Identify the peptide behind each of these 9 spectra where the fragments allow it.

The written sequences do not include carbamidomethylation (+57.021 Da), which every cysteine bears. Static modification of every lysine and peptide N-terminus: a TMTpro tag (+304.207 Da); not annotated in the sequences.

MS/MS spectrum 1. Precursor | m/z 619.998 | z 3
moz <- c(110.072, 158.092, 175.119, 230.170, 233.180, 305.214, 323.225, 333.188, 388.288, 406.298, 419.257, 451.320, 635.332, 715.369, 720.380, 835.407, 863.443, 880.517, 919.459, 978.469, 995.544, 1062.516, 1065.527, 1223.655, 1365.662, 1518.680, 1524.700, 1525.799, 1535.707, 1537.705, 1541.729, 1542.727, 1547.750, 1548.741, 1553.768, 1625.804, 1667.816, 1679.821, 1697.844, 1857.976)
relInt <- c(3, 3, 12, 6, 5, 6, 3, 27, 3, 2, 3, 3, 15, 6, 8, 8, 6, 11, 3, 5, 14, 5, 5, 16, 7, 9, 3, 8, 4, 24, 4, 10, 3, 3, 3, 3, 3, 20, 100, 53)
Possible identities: {"NTDLN[Deamidated]DKDASR": "99%"}
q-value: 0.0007 | Precursor neutral mass: 1856.972 Da | Stretches of unproven order: T2-D3, L4-N5, K7-D8, A9-S10
Fragment assignments:
  175.119 y1
  333.188 y3
  880.517 y5
  995.544 y6
  1223.655 y8
  419.257 b1
  635.332 b3
  863.443 b5
  978.469 b6
  1525.799 b8
  158.092 y1-NH3
  1857.976 precursor
  305.214 whole tag

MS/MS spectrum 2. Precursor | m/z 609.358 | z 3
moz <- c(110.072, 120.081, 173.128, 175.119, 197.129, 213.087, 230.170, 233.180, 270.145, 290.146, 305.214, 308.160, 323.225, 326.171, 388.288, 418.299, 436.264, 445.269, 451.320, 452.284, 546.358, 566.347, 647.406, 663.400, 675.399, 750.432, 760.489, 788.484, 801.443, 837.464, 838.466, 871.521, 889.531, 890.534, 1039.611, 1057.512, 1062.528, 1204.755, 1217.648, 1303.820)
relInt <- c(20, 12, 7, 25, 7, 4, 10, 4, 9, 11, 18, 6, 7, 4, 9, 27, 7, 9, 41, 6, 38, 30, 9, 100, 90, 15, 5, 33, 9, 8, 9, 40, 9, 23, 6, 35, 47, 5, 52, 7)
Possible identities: {"LQELTVSSPDK picked at isotope +1": "99%"}
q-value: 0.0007 | Precursor neutral mass: 1825.052 Da (M+1 peak) | Stretches of unproven order: none
Fragment assignments:
  451.320 y1
  566.347 y2
  663.400 y3
  750.432 y4
  837.464 y5
  418.299 b1
  546.358 b2
  675.399 b3
  788.484 b4
  889.531 b5
  871.521 b5-H2O
  647.406 a3
  760.489 a4
  213.087 internal-PD
  305.214 whole tag
  838.466 y5 M+1
  890.534 b5 M+1

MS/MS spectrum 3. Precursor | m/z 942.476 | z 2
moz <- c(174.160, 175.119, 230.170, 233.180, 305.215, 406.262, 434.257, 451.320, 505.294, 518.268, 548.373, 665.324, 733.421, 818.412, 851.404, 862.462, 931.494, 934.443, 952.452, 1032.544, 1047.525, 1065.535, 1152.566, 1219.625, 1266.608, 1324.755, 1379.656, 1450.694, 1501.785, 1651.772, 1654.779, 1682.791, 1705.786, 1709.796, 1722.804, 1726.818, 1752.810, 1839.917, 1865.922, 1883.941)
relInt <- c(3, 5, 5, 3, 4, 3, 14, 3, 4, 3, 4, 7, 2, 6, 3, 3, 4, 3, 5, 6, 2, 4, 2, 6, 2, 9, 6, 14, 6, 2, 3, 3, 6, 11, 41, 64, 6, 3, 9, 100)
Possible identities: {"EACWTISNVTAGNR picked at isotope +1": "99%"}
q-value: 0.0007 | Precursor neutral mass: 1882.937 Da (M+1 peak) | Stretches of unproven order: T10-N13
Fragment assignments:
  175.119 y1
  518.268 y5
  818.412 y8
  931.494 y9
  1032.544 y10
  434.257 b1
  505.294 b2
  665.324 b3
  851.404 b4
  952.452 b5
  1065.535 b6
  1152.566 b7
  1266.608 b8
  934.443 b5-H2O
  1047.525 b6-H2O
  406.262 a1
  305.215 whole tag

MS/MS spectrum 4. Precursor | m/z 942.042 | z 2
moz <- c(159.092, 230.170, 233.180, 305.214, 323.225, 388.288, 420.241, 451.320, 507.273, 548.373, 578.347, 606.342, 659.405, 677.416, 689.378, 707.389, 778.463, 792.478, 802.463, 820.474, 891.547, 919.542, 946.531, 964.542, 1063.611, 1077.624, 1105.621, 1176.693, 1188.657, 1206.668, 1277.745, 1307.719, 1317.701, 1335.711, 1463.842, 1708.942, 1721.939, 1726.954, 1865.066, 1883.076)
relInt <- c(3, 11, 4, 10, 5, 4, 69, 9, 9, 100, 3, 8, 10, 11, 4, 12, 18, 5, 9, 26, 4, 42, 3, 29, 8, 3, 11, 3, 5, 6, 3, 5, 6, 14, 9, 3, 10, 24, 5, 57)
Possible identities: {"N[Deamidated]SVTLVWTEPK": "99%"}
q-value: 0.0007 | Precursor neutral mass: 1882.069 Da | Stretches of unproven order: none
Fragment assignments:
  451.320 y1
  548.373 y2
  677.416 y3
  778.463 y4
  964.542 y5
  1063.611 y6
  1176.693 y7
  1277.745 y8
  1463.842 y10
  420.241 b1
  507.273 b2
  606.342 b3
  707.389 b4
  820.474 b5
  919.542 b6
  1105.621 b7
  1206.668 b8
  1335.711 b9
  659.405 y3-H2O
  946.531 y5-H2O
  689.378 b4-H2O
  802.463 b5-H2O
  1188.657 b8-H2O
  1317.701 b9-H2O
  578.347 a3
  792.478 a5
  891.547 a6
  1077.624 a7
  1307.719 a9
  1883.076 precursor
  159.092 Imm-W
  305.214 whole tag

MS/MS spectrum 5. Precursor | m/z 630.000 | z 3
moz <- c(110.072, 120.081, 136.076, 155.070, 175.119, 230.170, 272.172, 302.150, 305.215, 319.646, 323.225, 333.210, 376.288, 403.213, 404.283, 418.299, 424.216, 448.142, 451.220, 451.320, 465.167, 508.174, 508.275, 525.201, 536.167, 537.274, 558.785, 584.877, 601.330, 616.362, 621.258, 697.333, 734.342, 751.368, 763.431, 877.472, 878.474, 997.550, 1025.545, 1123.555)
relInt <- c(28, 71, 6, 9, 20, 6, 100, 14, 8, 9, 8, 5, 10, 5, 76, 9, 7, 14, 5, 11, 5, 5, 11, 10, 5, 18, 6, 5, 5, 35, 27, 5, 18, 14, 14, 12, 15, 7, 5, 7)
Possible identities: {"VPDFNFLLLNDPR + an aluminium ion in place of three protons (+23.958 Da) (site open)": "90%"}
Precursor neutral mass: 1886.978 Da
Fragment assignments:
  175.119 y1
  272.172 y2
  525.201 y4
  319.646 y5^2
  751.368 y6
  404.283 b1
  616.362 b3
  763.431 b4
  877.472 b5
  508.174 y4-NH3
  621.258 y5-NH3
  734.342 y6-NH3
  424.216 y7-NH3^2
  376.288 a1
  120.081 Imm-F
  305.215 whole tag

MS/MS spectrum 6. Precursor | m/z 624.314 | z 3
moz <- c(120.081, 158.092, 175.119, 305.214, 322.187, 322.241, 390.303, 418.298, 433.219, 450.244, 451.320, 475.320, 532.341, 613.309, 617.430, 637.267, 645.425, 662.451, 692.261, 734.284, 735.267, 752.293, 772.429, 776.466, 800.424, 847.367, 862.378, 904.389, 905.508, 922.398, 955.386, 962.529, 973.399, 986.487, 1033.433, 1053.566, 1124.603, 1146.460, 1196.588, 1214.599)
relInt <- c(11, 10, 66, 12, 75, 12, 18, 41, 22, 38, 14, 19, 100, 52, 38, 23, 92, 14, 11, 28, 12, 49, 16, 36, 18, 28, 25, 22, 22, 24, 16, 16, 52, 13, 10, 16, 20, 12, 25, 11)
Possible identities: {"ITGLMEGLDYQFR with an aluminium ion in place of three protons (+23.958 Da); the site is not settled": "90%"}
Precursor neutral mass: 1869.920 Da
Fragment assignments:
  175.119 y1
  322.187 y2
  450.244 y3
  613.309 y4
  752.293 y5
  922.398 y7
  418.298 b1
  158.092 y1-NH3
  433.219 y3-NH3
  734.284 y5-H2O
  735.267 y5-NH3
  847.367 y6-H2O
  904.389 y7-H2O
  1033.433 y8-H2O
  390.303 a1
  120.081 Imm-F
  305.214 whole tag

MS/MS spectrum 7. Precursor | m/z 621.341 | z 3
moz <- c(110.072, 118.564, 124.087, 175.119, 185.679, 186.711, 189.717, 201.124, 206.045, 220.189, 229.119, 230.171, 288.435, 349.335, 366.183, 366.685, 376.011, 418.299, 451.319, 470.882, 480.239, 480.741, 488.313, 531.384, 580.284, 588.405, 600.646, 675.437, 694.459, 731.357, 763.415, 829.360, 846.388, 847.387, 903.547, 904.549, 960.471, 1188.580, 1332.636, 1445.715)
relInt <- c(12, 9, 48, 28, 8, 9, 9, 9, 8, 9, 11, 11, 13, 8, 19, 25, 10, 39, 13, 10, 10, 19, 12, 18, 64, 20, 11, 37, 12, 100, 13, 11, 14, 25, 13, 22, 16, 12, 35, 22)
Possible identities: unassigned
Precursor neutral mass: 1861.001 Da

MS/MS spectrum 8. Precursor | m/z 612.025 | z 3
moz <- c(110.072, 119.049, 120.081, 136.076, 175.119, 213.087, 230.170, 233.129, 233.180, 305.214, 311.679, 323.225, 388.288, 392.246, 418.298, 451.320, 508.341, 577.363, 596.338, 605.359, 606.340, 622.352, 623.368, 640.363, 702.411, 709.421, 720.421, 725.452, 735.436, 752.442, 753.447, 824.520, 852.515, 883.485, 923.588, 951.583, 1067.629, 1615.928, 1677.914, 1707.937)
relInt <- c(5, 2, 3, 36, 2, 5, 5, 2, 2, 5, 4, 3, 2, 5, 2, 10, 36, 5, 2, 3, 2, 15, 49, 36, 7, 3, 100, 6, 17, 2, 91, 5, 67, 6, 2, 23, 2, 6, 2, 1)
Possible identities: {"SFTLVVYPN[Deamidated]GK": "99%"}
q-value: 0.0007 | Precursor neutral mass: 1833.053 Da | Stretches of unproven order: F2-T3
Fragment assignments:
  451.320 y1
  508.341 y2
  623.368 y3
  720.421 y4
  883.485 y5
  392.246 b1
  640.363 b3
  753.447 b4
  852.515 b5
  951.583 b6
  605.359 y3-H2O
  702.411 y4-H2O
  622.352 b3-H2O
  735.436 b4-H2O
  725.452 a4
  824.520 a5
  923.588 a6
  213.087 internal-PN[Deamidated]
  120.081 Imm-F
  136.076 Imm-Y
  305.214 whole tag

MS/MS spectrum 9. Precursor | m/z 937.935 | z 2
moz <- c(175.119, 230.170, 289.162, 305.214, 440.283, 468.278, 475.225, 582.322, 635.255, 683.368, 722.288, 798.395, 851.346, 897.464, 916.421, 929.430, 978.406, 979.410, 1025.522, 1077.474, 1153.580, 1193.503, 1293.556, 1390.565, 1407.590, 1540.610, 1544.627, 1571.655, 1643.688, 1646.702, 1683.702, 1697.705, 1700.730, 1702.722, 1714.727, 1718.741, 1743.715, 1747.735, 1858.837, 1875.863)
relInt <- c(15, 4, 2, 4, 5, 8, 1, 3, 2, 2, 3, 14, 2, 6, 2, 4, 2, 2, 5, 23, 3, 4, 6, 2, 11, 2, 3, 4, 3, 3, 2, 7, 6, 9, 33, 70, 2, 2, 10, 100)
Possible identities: {"YNTDVQQSCANN[Deamidated]R": "55%", "YNTDVQQSCAN[Deamidated]NR": "40%"}
Precursor neutral mass: 1873.855 Da
Fragment assignments (first sequence):
  175.119 y1
  475.225 y4
  635.255 y5
  722.288 y6
  978.406 y8
  1077.474 y9
  1293.556 y11
  1407.590 y12
  468.278 b1
  582.322 b2
  683.368 b3
  798.395 b4
  897.464 b5
  1025.522 b6
  1153.580 b7
  1390.565 y12-NH3
  440.283 a1
  929.430 precursor-NH3^2
  305.214 whole tag
  979.410 y8 M+1

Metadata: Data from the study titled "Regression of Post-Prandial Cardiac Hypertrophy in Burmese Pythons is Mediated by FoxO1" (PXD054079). Sample species: Python bivittatus. Digestion of the proteins employed trypsin. Measurements were performed with Q Exactive HF-X as the instrument. Fragments with a clear isotope pattern were recalculated as singly charged ions.